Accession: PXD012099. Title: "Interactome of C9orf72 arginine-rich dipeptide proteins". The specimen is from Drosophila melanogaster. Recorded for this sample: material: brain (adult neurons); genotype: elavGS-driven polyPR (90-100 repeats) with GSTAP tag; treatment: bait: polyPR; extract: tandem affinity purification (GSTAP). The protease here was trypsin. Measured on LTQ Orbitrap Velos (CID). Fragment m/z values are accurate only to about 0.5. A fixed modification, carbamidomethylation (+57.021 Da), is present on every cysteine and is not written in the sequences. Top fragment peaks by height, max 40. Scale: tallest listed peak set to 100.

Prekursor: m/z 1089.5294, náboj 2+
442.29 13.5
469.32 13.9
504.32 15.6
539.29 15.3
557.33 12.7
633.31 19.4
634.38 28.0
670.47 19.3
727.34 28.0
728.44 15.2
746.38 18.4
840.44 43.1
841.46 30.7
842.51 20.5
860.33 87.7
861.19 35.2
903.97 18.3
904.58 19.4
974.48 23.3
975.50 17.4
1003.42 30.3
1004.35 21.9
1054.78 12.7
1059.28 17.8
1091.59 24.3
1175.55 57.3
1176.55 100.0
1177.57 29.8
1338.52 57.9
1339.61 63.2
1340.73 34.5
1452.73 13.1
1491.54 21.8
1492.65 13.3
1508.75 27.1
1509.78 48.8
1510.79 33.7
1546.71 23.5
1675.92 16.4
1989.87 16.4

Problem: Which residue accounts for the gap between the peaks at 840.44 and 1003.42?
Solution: The separation is 162.98, consistent with tyrosine (Y) at residue mass 163.06.

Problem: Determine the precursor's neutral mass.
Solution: 2177.044 Da, i.e. (m/z − 1.00728) × 2.

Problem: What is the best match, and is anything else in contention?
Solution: (pyro)-QFNSPIGLYSNNNIEDTIR, 0.99

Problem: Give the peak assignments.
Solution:
442.29,b4-H2O
504.32,y4
539.29,b5-H2O
557.33,b5
633.31,y5
727.34,b7
728.44,b7 isotope
746.38,y6
840.44,b8
860.33,y7
861.19,y7 isotope
974.48,y8
975.50,y8 isotope
1003.42,b9
1004.35,b9 isotope
1175.55,y10
1176.55,a11
1338.52,y11
1508.75,y13

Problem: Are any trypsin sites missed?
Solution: No site was missed.

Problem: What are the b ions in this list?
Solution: b5, b7, b8 and b9.

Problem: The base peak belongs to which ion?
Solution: m/z 1176.55 is identified as a11, representing the first 11 residues (QFNSPIGLYSN), charge 1+, minus CO.

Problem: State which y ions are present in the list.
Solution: y4, y5, y6, y7, y8, y10, y11 and y13.